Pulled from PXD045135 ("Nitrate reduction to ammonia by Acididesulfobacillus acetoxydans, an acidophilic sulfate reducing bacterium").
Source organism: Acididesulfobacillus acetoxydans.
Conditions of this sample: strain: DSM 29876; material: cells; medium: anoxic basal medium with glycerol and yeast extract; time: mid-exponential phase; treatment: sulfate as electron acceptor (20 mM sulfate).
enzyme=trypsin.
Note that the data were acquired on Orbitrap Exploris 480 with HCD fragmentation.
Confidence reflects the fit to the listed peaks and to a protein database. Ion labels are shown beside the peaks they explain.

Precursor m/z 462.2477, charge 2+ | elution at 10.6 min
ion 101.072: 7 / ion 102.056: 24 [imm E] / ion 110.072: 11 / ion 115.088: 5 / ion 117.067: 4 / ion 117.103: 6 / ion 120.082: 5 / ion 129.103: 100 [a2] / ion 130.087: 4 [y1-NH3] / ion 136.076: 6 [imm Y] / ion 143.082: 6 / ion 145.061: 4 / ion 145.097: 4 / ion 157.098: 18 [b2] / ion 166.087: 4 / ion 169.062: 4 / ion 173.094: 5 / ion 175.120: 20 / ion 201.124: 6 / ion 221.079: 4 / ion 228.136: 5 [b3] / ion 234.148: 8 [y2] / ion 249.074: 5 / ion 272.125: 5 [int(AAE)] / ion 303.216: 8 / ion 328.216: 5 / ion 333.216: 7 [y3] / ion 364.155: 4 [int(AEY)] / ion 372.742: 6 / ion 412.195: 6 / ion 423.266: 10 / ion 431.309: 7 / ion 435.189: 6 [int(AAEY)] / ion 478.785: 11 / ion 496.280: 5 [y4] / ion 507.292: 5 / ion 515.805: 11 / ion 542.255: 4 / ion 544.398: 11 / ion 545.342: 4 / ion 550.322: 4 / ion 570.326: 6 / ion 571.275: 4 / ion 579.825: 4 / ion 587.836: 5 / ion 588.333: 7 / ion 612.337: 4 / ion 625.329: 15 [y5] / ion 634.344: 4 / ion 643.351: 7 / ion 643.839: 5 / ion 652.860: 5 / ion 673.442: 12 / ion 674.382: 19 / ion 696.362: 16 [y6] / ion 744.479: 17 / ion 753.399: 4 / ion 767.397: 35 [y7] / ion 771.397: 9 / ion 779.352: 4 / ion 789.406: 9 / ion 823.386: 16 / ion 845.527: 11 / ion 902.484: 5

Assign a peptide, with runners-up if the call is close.
GVAAEYVSK (confidence 99%)
Probable co-eluting peptide: VTKEETTIVEGSGQTAEIKKR/5 at m/z 461.66, with y1 175.120, b2 201.124, y2 303.216, y3 431.309, y4 544.398, y5 673.442, y6 744.479, b7 789.406, y7 845.527, b8 902.484